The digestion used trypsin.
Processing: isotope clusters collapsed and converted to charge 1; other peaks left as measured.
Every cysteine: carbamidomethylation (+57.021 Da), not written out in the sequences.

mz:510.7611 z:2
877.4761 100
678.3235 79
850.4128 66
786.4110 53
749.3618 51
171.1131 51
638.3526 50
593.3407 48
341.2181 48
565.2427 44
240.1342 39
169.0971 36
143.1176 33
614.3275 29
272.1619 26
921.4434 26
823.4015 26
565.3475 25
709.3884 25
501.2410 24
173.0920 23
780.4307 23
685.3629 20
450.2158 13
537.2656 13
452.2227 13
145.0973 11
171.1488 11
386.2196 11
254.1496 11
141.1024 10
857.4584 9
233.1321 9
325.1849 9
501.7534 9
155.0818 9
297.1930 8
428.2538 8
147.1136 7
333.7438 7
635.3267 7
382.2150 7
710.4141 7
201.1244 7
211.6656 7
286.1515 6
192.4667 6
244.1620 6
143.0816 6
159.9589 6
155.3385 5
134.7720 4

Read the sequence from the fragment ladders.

The precursor at m/z 510.7611, charge 2+, has a neutral mass of 1019.508 Da.

With water plus a proton (19.018) as the starting point, the y ladder from the C-terminus reads:
y? 450.2158: +431.1980 = a gap, not read here
y? 565.2427: +115.0269 = D
y? 678.3235: +113.0808 = L/I
y? 749.3618: +71.0383 = A
y? 850.4128: +101.0510 = T
y? 921.4434: +71.0306 = A
Last y ion to whole peptide (MH+): 99.07 = V

From the N-terminus, the b series, with one proton (1.007) as its origin:
b2 171.1131: +170.1058 = a gap that may be A + V, or G + L/I (this step gives no order)
b3 272.1619: +101.0488 = T

Sequence with mass gaps: VATALD[431.1980]. I and L are not distinguished.

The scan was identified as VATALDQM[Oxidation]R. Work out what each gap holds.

Gap 431.1980 -> QM[Oxidation]R (431.195)
Its calculated mass is 1019.507 Da, and the precursor gives 1019.508.

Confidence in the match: 0.99
Annotated peaks: 143.1176 a2; 171.1131 b2; 244.1620 a3; 254.1496 b3-H2O; 272.1619 b3; 325.1849 b4-H2O; 450.2158 y3; 452.2227 y8-H2O^2; 501.2410 y4-CH4SO; 501.7534 parent-H2O^2; 565.2427 y4; 614.3275 y5-CH4SO; 678.3235 y5; 685.3629 y6-CH4SO; 749.3618 y6; 786.4110 y7-CH4SO; 850.4128 y7; 921.4434 y8